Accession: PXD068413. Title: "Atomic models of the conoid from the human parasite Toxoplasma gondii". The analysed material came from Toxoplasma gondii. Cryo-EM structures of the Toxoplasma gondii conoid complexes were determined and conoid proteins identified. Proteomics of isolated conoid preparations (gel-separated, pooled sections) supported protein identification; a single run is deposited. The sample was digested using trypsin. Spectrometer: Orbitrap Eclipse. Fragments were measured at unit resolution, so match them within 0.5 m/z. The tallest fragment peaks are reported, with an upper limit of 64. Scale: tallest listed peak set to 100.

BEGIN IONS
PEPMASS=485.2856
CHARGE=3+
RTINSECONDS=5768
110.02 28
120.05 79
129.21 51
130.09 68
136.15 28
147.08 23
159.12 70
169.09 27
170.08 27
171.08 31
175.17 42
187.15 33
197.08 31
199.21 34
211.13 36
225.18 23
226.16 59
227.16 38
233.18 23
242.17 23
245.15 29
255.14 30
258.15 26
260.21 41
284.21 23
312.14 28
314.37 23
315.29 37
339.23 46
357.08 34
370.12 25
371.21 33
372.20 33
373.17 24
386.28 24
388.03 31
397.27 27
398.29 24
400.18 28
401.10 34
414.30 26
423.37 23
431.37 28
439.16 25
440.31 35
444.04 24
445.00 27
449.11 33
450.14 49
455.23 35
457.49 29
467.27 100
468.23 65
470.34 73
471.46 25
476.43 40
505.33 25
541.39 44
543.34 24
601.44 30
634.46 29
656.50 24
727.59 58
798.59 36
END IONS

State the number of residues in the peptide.
14 residues.

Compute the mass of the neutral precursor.
In daltons, 1452.835, from (m/z − 1.00728) × 3.

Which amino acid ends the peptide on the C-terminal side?
Lysine, K.

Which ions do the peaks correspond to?
147.08 y_1 +K, 260.21 y_2 +L, 470.34 y_4 +PL, 541.39 y_5 +A, 798.59 y_8 +ASV, 400.18 y_8^2, 171.08 b_2 +VA, 357.08 b_4 +DA, 543.34 b_5 +W, 656.50 b_6 +I, 457.49 b_9^2 +ASV, 129.21 y_1-H2O, 242.17 y_2-H2O, 258.15 a_3, 727.59 y_7 or b_7, 159.12 imm(W), 471.46 y_4 M+1

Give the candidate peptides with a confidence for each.
VADAWIASVAPLLK
Posterior probability: 99%

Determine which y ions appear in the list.
y1, y2, y4, y5 and y8.

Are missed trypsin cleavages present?
No missed cleavages.

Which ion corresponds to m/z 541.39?
The ion y_5 accounts for m/z 541.39: the last 5 residues (APLLK), charge 1+.